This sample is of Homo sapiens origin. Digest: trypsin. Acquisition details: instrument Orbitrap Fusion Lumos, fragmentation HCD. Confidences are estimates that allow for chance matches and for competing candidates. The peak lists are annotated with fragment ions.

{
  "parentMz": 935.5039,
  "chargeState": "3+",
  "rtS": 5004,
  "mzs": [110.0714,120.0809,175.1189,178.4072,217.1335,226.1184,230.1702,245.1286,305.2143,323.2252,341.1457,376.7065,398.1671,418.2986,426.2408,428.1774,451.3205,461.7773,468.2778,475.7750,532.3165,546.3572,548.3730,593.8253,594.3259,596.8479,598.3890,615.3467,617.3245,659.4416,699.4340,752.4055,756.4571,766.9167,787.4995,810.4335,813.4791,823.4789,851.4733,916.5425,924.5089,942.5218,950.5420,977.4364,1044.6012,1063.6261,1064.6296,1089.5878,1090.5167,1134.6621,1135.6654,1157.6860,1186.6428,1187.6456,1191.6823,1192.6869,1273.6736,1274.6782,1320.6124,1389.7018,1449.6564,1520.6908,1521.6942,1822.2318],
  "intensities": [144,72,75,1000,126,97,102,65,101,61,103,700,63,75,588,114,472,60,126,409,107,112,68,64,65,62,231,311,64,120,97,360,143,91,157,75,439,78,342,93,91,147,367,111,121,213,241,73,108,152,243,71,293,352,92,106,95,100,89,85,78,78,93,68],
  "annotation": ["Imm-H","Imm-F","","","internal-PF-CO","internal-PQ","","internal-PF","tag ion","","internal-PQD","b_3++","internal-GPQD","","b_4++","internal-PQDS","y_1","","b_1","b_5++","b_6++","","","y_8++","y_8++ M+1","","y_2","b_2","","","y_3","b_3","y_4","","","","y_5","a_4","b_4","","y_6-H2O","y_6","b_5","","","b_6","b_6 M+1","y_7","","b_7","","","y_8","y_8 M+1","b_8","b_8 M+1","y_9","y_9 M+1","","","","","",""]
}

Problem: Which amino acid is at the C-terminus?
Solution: K = lysine.

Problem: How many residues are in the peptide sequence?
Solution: Length: 20 residues.

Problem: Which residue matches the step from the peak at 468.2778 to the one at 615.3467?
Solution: The gap equals 147.0689 and corresponds to phenylalanine (F), which has a residue mass of 147.0684.

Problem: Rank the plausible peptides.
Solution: [TMTpro]-YFHVVIAGPQDSPFEGGTFK[TMTpro]
Estimated confidence: very high

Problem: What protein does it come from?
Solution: Ubiquitin-conjugating enzyme E2 N (UBE2N, P61088), residues 34 to 53.

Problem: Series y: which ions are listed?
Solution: y1, y2, y3, y4, y5, y6, y7, y8 and y9.

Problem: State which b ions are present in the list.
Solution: b1, b2, b3, b4, b5, b6, b7 and b8.